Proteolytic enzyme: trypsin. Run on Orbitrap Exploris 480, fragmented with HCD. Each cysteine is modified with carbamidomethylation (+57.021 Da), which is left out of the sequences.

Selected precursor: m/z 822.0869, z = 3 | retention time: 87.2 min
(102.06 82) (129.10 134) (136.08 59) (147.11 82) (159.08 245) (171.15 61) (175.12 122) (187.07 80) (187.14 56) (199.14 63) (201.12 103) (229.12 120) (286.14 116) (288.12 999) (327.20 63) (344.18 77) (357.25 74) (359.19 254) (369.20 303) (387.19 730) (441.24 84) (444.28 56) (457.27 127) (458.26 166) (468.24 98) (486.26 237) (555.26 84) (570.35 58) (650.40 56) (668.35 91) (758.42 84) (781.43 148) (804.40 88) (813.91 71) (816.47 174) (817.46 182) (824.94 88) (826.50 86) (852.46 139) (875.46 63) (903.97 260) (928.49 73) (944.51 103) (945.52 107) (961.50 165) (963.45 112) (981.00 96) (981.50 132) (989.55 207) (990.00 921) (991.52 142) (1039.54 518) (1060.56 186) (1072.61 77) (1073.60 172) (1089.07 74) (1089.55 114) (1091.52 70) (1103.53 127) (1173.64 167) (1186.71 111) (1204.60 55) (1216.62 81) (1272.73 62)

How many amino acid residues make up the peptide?
25 residues long.

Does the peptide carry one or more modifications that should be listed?
No modification to report.

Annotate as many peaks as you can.
immonium E 102.06, b2 159.08, int VV-CO 171.15, y1 175.12, int GE 187.07, int VV 199.14, int TV 201.12, int EV 229.12, int GEV 286.14, b3 288.12, a4 359.19, y3 369.20, b4 387.19, b5-H2O 468.24, b5 486.26, y5 555.26, y6 668.35, y7 781.43, y16(2+) 824.94, y8 852.46, y17(2+) 875.46, y18(2+) 903.97, y19(2+) 961.50, y20-H2O(2+) 981.00, y20-NH3(2+) 981.50, y20(2+) 990.00, y21(2+) 1039.54, y10 1060.56, y22(2+) 1089.07, y11 1173.64, y12 1272.73

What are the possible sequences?
TGEVVGDGTSTSTVLAHAILADGHR
How sure: very high, 99%
Could also be: none close